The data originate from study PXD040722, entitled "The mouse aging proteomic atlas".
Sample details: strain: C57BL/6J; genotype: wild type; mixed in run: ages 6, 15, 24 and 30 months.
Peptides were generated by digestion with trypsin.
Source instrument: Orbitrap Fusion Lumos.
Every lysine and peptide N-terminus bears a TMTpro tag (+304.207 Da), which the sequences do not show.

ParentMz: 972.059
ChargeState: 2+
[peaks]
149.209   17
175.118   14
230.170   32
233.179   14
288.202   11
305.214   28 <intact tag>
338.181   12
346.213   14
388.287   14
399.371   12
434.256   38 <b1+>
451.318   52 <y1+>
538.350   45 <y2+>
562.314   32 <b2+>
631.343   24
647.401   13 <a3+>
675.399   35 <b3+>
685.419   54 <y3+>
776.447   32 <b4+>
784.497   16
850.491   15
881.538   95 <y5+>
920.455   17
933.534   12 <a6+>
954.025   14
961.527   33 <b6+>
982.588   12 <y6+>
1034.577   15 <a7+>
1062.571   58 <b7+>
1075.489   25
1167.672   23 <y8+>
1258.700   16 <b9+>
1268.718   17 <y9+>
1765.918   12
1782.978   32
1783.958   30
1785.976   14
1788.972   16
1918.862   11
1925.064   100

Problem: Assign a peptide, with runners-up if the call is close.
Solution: EQLTGQTPVFSK - 99%

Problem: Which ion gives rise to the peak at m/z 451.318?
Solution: m/z 451.318 represents y1+, namely the last residue (K), charge 1+.

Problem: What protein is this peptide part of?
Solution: Large ribosomal subunit protein uL5 (Rpl11, Q9CXW4), residues 41 to 52.

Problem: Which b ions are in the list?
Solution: b1, b2, b3, b4, b6, b7 and b9.

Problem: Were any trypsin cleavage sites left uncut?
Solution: No.